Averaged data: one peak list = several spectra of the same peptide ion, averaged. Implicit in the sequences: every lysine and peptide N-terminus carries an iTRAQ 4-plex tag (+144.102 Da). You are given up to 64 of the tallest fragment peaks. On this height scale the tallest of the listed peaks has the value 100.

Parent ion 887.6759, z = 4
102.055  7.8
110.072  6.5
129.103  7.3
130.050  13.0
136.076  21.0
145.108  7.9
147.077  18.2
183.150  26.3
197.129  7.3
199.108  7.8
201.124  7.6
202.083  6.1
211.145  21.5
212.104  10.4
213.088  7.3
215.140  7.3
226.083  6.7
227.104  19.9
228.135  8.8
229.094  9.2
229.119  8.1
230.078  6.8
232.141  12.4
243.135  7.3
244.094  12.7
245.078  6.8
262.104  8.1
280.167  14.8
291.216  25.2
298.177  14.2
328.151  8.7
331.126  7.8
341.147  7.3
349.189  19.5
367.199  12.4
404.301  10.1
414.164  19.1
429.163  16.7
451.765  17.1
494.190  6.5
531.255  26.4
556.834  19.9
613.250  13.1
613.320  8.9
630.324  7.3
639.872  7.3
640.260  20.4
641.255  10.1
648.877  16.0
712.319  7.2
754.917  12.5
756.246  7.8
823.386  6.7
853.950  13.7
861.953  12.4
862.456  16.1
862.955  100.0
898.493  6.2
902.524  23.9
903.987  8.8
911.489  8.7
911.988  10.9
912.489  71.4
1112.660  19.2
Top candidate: SPSDVKPLPSPDTDVPLSSVEIENPETS(ph)DQ - uncertain; or SPSDVKPLPSPDTDVPLSSVEIENPET(ph)SDQ - outside chance; or SPSDVKPLPSPDTDVPLSS(ph)VEIENPETSDQ - outside chance; or SPSDVKPLPSPDTDVPLS(ph)SVEIENPETSDQ - outside chance
Fragment matches for the leading candidate: [(147.077, "y1"), (262.104, "y2"), (756.246, "y6"), (232.141, "b1"), (531.255, "b4"), (630.324, "b5"), (902.524, "b6"), (451.765, "b6++"), (1112.660, "b8"), (556.834, "b8++"), (648.877, "b10++"), (754.917, "b12++"), (862.955, "b14++"), (912.489, "b15++"), (130.050, "y1-NH3"), (244.094, "y2-H2O"), (245.078, "y2-NH3"), (331.126, "y3-H3PO4"), (639.872, "b10-H2O++"), (853.950, "b14-H2O++"), (183.150, "int PL-CO"), (197.129, "int VP"), (199.108, "int PE-CO"), (201.124, "int LS"), (211.145, "int PL"), (212.104, "int NP"), (213.088, "int PD"), (215.140, "int EI-CO"), (227.104, "int PE"), (229.119, "int VE"), (243.135, "int EI"), (280.167, "int LPS-H2O"), (298.177, "int LPS"), (328.151, "int PET"), (341.147, "int ENP"), (429.163, "int PDTD"), (613.250, "int PSPDTD"), (613.320, "int PLSSVE"), (102.055, "immonium E"), (145.108, "intact tag")]

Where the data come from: The biological source of the sample is Plasmodium falciparum. The technique used to fragment the peptides was HCD.